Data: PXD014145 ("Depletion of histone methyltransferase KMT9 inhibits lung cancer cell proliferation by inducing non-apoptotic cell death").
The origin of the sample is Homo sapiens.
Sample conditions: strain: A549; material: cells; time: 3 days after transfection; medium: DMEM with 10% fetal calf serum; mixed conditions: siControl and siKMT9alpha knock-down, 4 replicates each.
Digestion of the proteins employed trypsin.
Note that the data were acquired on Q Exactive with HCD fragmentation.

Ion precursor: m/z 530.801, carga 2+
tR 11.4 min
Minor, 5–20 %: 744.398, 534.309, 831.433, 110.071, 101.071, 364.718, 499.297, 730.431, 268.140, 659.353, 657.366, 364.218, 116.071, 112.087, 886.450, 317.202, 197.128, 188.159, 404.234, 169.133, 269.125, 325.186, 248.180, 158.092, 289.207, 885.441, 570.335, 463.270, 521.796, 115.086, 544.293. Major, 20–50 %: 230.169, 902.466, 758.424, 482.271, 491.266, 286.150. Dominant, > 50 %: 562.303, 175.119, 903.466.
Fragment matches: {"175.12": "y1", "499.30": "y4", "570.34": "y5", "657.37": "y6", "744.40": "y7", "317.20": "b1", "404.23": "b2", "491.27": "b3", "562.30": "b4", "659.35": "b5", "758.42": "b6", "158.09": "y1-17", "286.15": "y2-17", "482.27": "y4-17", "544.29": "b4-18", "289.21": "a1", "463.27": "a3", "534.31": "a4", "730.43": "a6", "521.80": "parent-18^2+", "169.13": "PV-28 internal", "197.13": "PV internal", "325.19": "PVQ internal", "101.07": "Q immonium", "112.09": "R-17 immonium", "230.17": "intact tag"}
Top hit: [TMT6plex]-SSSAPVQR
Confidence: 99%
Explained intensity: 68%
Protein match: Inactive tyrosine-protein kinase transmembrane receptor ROR1 (ROR1, Q01973)
Taxon: Homo sapiens